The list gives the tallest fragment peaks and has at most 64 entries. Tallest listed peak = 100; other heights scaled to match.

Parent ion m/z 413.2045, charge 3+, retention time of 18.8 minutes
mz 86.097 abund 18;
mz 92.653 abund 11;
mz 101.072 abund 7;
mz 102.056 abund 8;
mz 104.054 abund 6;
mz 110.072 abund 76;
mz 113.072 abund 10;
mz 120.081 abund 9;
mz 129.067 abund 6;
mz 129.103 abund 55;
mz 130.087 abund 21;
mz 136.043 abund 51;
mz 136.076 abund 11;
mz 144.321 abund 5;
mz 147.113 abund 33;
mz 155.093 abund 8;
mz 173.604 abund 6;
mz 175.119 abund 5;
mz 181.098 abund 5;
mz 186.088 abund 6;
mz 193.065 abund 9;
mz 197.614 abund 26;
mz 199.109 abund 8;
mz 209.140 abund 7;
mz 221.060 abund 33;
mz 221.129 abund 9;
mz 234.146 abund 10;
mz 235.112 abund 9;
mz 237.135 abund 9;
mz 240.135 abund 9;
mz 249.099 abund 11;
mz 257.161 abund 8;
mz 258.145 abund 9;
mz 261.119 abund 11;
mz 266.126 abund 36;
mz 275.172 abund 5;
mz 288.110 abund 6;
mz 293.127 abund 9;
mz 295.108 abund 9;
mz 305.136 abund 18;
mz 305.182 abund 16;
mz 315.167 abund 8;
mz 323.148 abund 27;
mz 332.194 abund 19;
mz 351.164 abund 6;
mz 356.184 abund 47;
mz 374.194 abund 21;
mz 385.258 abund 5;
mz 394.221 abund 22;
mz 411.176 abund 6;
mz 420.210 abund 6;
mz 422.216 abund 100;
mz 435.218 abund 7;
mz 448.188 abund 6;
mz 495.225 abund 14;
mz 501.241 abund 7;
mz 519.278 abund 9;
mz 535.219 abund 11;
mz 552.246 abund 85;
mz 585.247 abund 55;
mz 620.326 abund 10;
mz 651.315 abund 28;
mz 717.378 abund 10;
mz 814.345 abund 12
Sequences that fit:
* HVHM(+15.99)PTVDASK (0.99)
Modifications: oxidation on M4
Error: -0.4 ppm
Intensity explained: 31%
Bonds covered: 9 of 10
Observed mass: 1236.592 Da
Order not shown by the fragments: H1-V2
Ions assigned:
mz,ion
147.113,y1
234.146,y2
305.182,y3
420.210,y4
519.278,y5
620.326,y6
717.378,y7
501.241,y9(2+)
237.135,b2
374.194,b3
261.119,b4(2+)
129.103,y1-H2O
130.087,y1-NH3
356.184,b3-H2O
351.164,b6-H2O(2+)
209.140,a2
104.054,immonium M
110.072,immonium H

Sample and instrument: Sample species: Sparus aurata. Experimental condition: material: skin mucus; treatment: hypoxia. Proteolysis was carried out with trypsin. Mass spectrometer used: Q Exactive.